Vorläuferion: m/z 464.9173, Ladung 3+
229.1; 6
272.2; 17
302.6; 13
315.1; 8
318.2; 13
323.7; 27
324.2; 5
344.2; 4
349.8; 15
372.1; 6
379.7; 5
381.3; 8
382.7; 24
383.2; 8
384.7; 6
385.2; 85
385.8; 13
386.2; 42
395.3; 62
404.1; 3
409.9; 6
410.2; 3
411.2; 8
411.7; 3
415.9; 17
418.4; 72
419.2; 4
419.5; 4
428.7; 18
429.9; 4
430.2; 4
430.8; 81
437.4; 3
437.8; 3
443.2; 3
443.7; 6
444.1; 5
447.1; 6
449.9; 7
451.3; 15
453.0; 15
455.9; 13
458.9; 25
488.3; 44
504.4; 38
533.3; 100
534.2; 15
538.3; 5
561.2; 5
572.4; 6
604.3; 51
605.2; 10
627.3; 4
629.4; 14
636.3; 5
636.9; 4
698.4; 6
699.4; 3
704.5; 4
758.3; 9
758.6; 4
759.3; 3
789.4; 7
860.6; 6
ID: [+304.2071]-IPGGC[+57.0215]AFNPR
Assignment confidence: near certain, 99%
Molecular formula: C55[13C]7H98N16[15N]2O16S | Monoisotopic mass: 1391.7304 Da | Precursor mass error: -0.3 ppm | Share of listed intensity explained: 62% | Cleavages seen: 7 of 9 | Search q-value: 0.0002 | From protein: Oligopeptide transport system permease protein OppB (KY5_5214, A0A291QF49) | Location: 302-311 | Species: Streptomyces formicae | Residues the ladder does not order: P2-G3, P9-R10
Annotation: 272.2 -> y2, 386.2 -> y3, 533.3 -> y4, 604.3 -> y5, 302.6 -> y5 2+, 382.7 -> y6 2+, 411.2 -> y7 2+, 488.3 -> y9 2+, 418.4 -> b1, 572.4 -> b3, 629.4 -> b4, 315.1 -> b4 2+, 789.4 -> b5, 395.3 -> b5 2+, 860.6 -> b6, 430.8 -> b6 2+, 504.4 -> b7 2+, 561.2 -> b8 2+, 458.9 -> prec-H2O 3+, 534.2 -> y4 iso1, 605.2 -> y5 iso1

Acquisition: Derived from Streptomyces formicae. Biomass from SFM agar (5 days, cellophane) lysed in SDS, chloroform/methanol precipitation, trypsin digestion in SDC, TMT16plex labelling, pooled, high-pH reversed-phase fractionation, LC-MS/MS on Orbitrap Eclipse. Sample conditions: material: whole-cell biomass; medium: SFM agar; time: 5 days growth. The digestion used trypsin. These are CID spectra acquired on Orbitrap Eclipse. The fragment scans are low resolution (about ±0.5 m/z).